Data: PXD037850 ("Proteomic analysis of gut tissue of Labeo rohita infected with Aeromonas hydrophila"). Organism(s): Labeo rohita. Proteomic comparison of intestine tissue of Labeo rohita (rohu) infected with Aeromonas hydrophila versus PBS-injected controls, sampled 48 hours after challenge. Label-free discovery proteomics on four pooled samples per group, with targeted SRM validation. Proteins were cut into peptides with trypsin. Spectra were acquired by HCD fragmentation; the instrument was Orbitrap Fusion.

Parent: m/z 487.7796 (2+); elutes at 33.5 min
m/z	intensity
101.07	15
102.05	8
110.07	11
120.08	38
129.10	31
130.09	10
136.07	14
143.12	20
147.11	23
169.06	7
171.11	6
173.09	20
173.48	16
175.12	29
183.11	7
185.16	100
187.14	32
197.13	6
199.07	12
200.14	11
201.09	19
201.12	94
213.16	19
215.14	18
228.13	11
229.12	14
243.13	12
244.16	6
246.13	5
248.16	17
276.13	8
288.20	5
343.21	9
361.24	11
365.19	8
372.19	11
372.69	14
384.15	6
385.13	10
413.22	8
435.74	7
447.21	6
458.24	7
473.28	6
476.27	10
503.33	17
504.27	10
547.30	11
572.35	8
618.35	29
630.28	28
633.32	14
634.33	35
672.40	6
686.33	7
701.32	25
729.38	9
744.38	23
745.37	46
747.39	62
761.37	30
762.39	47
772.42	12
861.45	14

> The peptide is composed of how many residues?
Residues: 9.

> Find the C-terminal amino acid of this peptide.
Lysine (K).

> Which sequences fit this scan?
LVQSADLTK
Est. probability: 99%
Next best: -

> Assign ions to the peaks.
147.11 (y1+), 248.16 (y2+), 361.24 (y3+), 476.27 (y4+), 547.30 (y5+), 634.33 (y6+), 762.39 (y7+), 861.45 (y8+), 213.16 (b2+), 129.10 (y1-H2O+), 130.09 (y1-NH3+), 744.38 (y7-H2O+), 745.37 (y7-NH3+), 372.69 (y7-H2O++), 185.16 (a2+), 101.07 (imm. Q)

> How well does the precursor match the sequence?
Theory gives m/z 487.7795; the error is then +0.2 ppm.

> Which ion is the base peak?
The ion a2+ accounts for m/z 185.16: the first 2 residues (LV), charge 1+, minus CO.